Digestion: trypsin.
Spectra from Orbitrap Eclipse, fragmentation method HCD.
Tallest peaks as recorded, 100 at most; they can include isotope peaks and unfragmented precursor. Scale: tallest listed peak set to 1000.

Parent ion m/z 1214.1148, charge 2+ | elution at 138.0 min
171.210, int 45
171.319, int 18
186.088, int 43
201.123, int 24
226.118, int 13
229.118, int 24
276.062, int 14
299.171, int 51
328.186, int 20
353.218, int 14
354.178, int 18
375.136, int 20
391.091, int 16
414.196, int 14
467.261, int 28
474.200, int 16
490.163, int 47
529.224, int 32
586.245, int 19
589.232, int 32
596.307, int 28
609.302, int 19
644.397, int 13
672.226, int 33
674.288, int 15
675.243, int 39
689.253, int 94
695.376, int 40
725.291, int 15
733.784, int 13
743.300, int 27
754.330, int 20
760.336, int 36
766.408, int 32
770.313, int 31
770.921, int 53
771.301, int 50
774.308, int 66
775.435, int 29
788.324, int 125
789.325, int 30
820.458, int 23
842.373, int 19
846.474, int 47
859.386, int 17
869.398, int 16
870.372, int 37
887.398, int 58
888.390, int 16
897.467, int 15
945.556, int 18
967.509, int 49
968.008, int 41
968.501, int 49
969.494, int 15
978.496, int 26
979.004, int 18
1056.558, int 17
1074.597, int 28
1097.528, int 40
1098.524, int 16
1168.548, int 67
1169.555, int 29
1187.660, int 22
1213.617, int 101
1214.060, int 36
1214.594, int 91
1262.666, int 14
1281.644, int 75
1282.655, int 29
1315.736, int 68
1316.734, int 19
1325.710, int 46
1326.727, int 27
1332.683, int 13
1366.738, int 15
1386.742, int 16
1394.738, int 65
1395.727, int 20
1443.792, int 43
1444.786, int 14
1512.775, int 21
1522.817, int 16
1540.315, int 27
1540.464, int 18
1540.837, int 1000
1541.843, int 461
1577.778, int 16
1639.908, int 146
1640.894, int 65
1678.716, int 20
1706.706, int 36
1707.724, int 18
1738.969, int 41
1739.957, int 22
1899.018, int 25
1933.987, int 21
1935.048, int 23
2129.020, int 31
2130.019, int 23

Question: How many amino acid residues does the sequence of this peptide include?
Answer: The peptide has 25 residues.

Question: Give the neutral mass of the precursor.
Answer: A neutral mass of 2426.215 Da follows from (m/z − 1.00728) × 2.

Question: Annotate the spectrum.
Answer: 644.397 y6, 775.435 y7 +M, 846.474 y8 +A, 945.556 y9 +V, 1074.597 y10 +E, 1187.660 y11 +I, 1315.736 y13 +GA, 1386.742 y14 +A, 1443.792 y15 +G, 1540.837 y16 +P, 770.921 y16^2, 1639.908 y17 +V, 820.458 y17^2, 1738.969 y18 +V, 1899.018 y20 +GC, 2129.020 y22 +DD, 186.088 b2 +NA, 299.171 b3 +I, 414.196 b4 +D, 529.224 b5 +D, 586.245 b6 +G, 689.253 b7 +C, 788.324 b8 +V, 887.398 b9 +V, 1056.558 y10-H2O, 1522.817 y16-H2O, 672.226 b7-NH3, 770.313 b8-H2O, 771.301 b8-NH3, 869.398 b9-H2O, 870.372 b9-NH3, 201.123 internal ID-CO, 226.118 internal PGA, 229.118 internal ID, 353.218 internal VVPG, 354.178 internal PGAGA, 375.136 internal DGCV, 391.091 internal DDGC, 467.261 internal PGAGAI, 789.325 b8+i, 1316.734 y13+i, 1444.786 y15+i, 1541.843 y16+i, 2130.019 y22+i

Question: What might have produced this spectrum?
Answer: NAIDDGCVVPGAGAIEVAMAEALIK (99%)

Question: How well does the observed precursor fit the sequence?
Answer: The m/z should be 1214.1165 in theory, so the error is -1.4 ppm.

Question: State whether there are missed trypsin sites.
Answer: Missed sites: 0.